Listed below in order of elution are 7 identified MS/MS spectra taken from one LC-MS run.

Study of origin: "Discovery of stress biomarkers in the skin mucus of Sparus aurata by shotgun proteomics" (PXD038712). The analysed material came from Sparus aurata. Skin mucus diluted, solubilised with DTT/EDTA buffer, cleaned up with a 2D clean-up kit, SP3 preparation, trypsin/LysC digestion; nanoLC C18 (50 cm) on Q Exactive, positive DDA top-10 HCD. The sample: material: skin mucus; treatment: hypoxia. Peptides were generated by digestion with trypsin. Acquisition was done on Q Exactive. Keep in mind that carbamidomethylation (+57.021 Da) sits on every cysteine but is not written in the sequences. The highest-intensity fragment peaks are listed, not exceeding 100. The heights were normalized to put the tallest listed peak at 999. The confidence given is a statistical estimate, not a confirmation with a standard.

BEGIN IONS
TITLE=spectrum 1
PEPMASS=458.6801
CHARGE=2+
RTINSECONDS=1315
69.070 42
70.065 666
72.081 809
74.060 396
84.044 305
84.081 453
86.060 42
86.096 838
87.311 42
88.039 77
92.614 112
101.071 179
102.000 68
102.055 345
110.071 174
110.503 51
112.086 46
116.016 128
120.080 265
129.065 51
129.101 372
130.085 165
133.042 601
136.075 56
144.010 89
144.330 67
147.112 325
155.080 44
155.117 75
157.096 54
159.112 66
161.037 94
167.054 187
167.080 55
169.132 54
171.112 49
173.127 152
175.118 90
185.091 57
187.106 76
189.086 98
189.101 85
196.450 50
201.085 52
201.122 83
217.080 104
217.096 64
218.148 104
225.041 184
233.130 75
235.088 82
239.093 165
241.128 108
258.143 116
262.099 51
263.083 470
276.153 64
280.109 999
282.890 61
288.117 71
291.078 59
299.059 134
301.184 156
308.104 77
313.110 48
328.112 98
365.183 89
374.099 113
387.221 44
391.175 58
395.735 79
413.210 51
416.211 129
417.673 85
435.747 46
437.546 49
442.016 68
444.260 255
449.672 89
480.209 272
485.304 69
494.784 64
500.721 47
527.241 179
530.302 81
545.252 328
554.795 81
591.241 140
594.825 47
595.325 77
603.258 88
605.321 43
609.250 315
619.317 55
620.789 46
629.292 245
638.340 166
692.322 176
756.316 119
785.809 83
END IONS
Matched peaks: 147.112 y1 | 218.148 y2 | 365.183 y3 | 480.209 y4 | 609.250 y5 | 756.316 y6 | 308.104 b2 | 129.101 y1-H2O | 130.085 y1-NH3 | 201.122 y2-NH3 | 301.184 y3-CH4SO | 416.211 y4-CH4SO | 545.252 y5-CH4SO | 591.241 y5-H2O | 692.322 y6-CH4SO | 133.042 a1 | 280.109 a2 | 449.672 precursor-H2O++ | 84.044 imm E-H2O | 84.081 imm K-NH3 | 88.039 imm D | 102.055 imm E | 120.080 imm F
Candidate: CFEDM(ox)AK (very strong)

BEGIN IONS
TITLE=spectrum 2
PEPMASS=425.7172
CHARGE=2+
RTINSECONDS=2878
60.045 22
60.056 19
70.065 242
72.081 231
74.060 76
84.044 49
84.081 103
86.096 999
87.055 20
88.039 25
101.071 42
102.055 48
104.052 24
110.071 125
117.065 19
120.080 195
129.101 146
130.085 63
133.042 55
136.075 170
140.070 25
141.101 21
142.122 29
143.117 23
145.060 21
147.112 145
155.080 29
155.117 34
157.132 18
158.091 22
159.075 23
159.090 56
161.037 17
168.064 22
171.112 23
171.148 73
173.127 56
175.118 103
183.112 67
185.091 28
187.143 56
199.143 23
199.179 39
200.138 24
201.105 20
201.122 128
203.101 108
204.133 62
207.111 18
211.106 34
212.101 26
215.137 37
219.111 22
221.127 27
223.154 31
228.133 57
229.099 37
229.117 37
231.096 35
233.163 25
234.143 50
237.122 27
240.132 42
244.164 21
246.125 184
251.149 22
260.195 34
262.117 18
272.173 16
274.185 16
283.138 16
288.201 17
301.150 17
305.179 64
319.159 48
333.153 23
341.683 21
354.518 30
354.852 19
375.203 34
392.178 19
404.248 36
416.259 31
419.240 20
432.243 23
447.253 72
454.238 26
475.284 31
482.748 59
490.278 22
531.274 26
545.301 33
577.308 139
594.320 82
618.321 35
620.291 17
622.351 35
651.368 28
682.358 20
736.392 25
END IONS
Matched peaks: 175.118 y1 | 288.201 y2 | 419.240 y3 | 490.278 y4 | 577.308 y5 | 158.091 y1-NH3 | 133.042 a1 | 246.125 a2 | 333.153 a3 | 60.045 imm S | 86.096 imm L/I | 104.052 imm M
Candidate: CLSAMIR (very strong)
Further peaks fit a co-eluting peptide: LNFAVASK, 2+, precursor 425.25. Ions: 147.112 y1 | 228.133 b2 | 234.143 y2 | 305.179 y3 | 375.203 b3 | 404.248 y4 | 475.284 y5 | 545.301 b5 | 622.351 y6 | 736.392 y7

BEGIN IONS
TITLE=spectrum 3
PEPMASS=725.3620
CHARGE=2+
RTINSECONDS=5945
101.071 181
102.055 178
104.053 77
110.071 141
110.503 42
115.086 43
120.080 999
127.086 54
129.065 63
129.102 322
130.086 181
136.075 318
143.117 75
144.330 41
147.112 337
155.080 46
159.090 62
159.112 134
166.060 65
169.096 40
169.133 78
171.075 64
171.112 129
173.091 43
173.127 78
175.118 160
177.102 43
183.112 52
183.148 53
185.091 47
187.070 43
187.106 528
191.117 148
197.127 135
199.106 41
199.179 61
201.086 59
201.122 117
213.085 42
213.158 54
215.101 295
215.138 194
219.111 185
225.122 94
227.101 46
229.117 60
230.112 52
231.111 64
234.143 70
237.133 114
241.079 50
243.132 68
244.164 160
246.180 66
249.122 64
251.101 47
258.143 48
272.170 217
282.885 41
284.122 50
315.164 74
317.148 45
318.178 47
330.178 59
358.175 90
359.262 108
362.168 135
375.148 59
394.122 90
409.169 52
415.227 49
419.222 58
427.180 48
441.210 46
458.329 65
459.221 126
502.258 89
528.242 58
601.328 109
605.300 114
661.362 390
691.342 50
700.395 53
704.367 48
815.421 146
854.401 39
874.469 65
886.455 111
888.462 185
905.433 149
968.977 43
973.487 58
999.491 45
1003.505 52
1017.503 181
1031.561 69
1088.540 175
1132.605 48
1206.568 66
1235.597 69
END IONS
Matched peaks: 147.112 y1 | 246.180 y2 | 359.262 y3 | 458.329 y4 | 888.462 y8 | 1017.503 y9 | 1088.540 y10 | 1235.597 y11 | 215.101 b2 | 362.168 b3 | 129.102 y1-H2O | 130.086 y1-NH3 | 999.491 y9-H2O | 187.106 a2 | 318.178 int. VFA | 102.055 imm E | 120.080 imm F
Candidate: DVFAEGDEEVLVK (very strong)

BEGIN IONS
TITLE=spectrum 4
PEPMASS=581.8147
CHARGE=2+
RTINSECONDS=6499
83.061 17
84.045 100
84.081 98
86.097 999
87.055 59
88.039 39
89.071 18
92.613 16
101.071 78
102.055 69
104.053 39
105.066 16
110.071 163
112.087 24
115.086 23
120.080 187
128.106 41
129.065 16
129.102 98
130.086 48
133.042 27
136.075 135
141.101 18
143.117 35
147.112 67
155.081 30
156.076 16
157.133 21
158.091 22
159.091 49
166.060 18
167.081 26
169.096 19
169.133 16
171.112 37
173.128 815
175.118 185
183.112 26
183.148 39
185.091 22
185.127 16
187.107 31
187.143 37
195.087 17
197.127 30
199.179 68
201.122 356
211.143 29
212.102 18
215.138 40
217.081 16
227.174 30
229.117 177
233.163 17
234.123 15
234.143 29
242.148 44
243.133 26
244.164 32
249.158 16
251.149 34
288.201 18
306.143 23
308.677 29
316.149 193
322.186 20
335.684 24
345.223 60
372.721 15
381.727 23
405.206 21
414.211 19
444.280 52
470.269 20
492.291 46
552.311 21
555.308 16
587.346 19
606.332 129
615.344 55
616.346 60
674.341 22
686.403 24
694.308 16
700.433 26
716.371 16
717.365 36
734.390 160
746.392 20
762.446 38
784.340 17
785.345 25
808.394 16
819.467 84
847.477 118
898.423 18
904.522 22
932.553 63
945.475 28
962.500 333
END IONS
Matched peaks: 175.118 y1 | 288.201 y2 | 345.223 y3 | 492.291 y4 | 606.332 y5 | 734.390 y6 | 847.477 y7 | 962.500 y8 | 201.122 b2 | 316.149 b3 | 158.091 y1-NH3 | 717.365 y6-NH3 | 945.475 y8-NH3 | 183.112 b2-H2O | 173.128 a2 | 143.117 int. GL-CO | 171.112 int. GL | 229.117 int. ID | 242.148 int. LQ | 84.045 imm Q-NH3 | 86.097 imm L/I | 87.055 imm N | 88.039 imm D | 101.071 imm Q | 112.087 imm R-NH3 | 120.080 imm F
Candidate: SIDLQNFGLR (very strong)

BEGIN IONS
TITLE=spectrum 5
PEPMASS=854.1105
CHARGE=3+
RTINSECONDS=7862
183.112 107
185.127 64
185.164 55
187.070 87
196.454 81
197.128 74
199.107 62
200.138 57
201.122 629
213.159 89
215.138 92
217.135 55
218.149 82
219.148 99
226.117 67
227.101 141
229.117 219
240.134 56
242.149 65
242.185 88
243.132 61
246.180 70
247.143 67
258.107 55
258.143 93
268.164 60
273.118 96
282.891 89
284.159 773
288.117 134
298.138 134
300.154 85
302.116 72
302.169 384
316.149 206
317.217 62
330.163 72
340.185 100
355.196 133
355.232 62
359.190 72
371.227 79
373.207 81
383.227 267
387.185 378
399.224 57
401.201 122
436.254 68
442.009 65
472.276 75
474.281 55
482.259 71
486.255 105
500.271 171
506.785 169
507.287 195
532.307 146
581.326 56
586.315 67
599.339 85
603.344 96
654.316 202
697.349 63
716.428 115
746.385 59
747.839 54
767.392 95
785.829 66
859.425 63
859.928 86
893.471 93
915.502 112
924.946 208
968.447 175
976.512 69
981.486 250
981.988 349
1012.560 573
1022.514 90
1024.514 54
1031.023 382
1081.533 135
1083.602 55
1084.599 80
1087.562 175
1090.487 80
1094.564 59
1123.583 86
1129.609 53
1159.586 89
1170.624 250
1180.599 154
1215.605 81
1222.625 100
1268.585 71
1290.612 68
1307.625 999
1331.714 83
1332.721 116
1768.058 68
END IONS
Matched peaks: 317.217 y3 | 532.307 y5 | 603.344 y6 | 716.428 y7 | 976.512 y9 | 859.425 y16++ | 924.946 y17++ | 981.486 y18++ | 1031.023 y19++ | 1087.562 y20++ | 1180.599 y22++ | 201.122 b2 | 316.149 b3 | 387.185 b4 | 500.271 b5 | 599.339 b6 | 242.185 y2-H2O | 258.143 y5-NH3++ | 586.315 y6-NH3 | 1022.514 y19-NH3++ | 183.112 b2-H2O | 298.138 b3-H2O | 482.259 b5-H2O | 581.326 b6-H2O | 359.190 a4 | 472.276 a5 | 273.118 int. SQG | 288.117 int. TDA | 300.154 int. DAI | 399.224 int. DAIV | 401.201 int. TDAI | 859.928 y16++ iso1 | 981.988 y18++ iso1
Candidate: VTDAIVLMDREQGGVEMLASQGIK (very strong)

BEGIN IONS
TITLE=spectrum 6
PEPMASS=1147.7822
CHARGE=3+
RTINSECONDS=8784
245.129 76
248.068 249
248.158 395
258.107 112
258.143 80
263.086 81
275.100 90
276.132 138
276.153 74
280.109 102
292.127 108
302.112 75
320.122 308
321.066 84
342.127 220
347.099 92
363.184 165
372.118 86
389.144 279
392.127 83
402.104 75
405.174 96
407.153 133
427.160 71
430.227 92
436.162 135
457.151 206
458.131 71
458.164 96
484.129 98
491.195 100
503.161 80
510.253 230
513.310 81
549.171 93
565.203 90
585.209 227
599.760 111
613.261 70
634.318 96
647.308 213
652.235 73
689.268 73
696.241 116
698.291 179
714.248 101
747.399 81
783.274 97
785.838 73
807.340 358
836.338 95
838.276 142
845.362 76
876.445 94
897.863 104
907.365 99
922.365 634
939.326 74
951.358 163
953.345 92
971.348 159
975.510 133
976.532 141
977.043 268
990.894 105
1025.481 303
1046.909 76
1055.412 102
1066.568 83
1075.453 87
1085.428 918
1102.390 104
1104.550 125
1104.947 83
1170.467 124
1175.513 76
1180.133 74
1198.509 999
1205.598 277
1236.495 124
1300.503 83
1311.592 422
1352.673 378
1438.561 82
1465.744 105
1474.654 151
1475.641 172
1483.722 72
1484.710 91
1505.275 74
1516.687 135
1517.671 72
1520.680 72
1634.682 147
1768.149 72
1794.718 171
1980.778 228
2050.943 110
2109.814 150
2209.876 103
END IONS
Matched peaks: 248.158 y2 | 363.184 y3 | 510.253 y4 | 647.308 y5 | 807.340 y6 | 922.365 y7 | 1085.428 y8 | 1198.509 y9 | 599.760 y9++ | 1311.592 y10 | 1474.654 y11 | 1634.682 y12 | 1794.718 y13 | 897.863 y13++ | 1980.778 y15 | 990.894 y15++ | 2109.814 y16 | 1055.412 y16++ | 1104.947 y17++ | 1170.467 y18++ | 1300.503 y20++ | 320.122 b3 | 407.153 b4 | 714.248 b6 | 971.348 b8 | 1102.390 b9 | 1046.909 y16-NH3++ | 302.112 b3-H2O | 389.144 b4-H2O | 549.171 b5-H2O | 696.241 b6-H2O | 953.345 b8-H2O | 292.127 a3 | 248.068 int. SC | 258.107 int. QE | 263.086 int. MM | 276.132 int. FQ | 321.066 int. CC | 347.099 int. GEC | 392.127 int. EMM | 405.174 int. FQE | 436.162 int. CFQ | 484.129 int. CCY | 491.195 int. EMMV | 565.203 int. CFQE
Candidate: DGFSCFQEMMVEGECCYILYDCHFDTK (very strong)

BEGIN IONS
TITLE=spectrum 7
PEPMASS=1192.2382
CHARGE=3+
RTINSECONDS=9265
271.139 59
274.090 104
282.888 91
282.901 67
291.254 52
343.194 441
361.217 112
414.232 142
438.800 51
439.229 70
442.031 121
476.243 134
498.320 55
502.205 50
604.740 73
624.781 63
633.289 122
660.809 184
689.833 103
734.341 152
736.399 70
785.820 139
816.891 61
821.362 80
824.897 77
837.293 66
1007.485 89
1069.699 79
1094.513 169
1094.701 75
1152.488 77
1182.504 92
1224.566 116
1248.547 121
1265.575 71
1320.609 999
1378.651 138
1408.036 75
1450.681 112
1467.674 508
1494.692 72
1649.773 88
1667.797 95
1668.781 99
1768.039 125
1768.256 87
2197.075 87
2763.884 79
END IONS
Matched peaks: 361.217 y3 | 476.243 y4 | 1007.485 y9 | 1094.513 y10 | 1320.609 y12 | 660.809 y12++ | 1467.674 y13 | 734.341 y13++ | 1667.797 y15 | 1152.488 b10 | 1265.575 b11 | 1378.651 b12 | 1649.773 y15-H2O | 837.293 b7-NH3 | 1248.547 b11-NH3 | 271.139 int. AQA
Candidate: QYGNEDFLANLIAQACVSIFPESGNFNVDSVR (strong)